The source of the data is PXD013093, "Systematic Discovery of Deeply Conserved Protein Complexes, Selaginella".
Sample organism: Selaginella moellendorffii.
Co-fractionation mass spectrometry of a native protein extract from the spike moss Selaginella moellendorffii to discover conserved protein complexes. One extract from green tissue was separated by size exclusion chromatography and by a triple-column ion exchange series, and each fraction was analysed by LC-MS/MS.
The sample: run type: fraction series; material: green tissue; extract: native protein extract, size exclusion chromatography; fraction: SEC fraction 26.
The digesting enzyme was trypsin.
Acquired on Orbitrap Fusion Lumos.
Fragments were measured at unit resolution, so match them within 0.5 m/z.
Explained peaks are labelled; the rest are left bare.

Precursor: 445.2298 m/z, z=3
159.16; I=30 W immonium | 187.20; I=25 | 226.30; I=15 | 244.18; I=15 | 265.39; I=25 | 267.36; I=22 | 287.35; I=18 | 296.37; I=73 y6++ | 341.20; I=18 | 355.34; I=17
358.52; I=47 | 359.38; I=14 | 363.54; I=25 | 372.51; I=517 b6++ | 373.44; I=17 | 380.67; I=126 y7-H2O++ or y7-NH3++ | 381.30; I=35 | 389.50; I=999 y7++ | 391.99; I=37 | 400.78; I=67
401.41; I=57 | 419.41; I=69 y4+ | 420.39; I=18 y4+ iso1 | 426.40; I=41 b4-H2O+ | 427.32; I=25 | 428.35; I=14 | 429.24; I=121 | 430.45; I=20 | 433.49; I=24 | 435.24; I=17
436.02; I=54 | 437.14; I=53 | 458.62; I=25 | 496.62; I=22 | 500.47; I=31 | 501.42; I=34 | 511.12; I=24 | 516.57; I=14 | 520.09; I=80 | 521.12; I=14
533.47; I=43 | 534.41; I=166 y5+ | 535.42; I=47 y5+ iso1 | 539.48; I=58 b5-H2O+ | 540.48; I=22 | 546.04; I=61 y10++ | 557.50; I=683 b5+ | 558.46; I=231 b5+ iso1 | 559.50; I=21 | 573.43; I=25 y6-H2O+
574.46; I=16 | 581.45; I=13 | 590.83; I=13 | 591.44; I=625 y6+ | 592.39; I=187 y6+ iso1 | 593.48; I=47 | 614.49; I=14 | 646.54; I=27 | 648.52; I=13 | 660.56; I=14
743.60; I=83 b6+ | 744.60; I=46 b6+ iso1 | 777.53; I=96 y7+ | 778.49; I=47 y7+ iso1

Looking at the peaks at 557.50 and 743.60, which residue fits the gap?
Taking the difference yields 186.10, in agreement with tryptophan (W), residue mass 186.08.

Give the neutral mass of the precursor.
It comes to 1332.668 Da, via (m/z − 1.00728) × 3.

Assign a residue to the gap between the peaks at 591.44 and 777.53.
The separation is 186.09, consistent with tryptophan (W) at residue mass 186.08.

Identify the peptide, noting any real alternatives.
DKVTIWGDGNTK
Estimated probability: 0.99